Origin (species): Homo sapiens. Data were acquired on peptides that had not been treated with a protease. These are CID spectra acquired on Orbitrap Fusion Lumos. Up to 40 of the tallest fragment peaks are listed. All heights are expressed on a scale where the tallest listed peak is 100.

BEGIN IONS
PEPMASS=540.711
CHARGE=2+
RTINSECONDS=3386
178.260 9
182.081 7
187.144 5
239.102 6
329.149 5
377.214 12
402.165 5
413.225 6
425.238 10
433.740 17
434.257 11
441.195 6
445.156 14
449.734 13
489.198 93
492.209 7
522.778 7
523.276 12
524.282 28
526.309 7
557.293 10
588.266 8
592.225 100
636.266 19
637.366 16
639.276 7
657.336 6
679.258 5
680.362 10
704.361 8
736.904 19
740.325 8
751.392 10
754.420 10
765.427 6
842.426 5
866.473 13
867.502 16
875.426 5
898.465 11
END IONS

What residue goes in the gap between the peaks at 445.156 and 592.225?
gap=147.069; residue=phenylalanine (F); residue mass=147.068

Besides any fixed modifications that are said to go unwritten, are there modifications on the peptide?
No reportable modification.

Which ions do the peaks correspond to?
182.081 y1 +Y; 239.102 y2 +G; 402.165 y3 +Y; 489.198 y4 +S; 636.266 y5 +F; 445.156 b4; 592.225 b5 +F; 679.258 b6 +S

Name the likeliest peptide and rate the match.
GEEEFSYGY
Match confidence: secure, 99%
Other possibilities: none in contention
Likely also present: TIIDIITHR (2+, m/z 541.32): 413.225 y3; 526.309 y4; 754.420 y6; 867.502 y7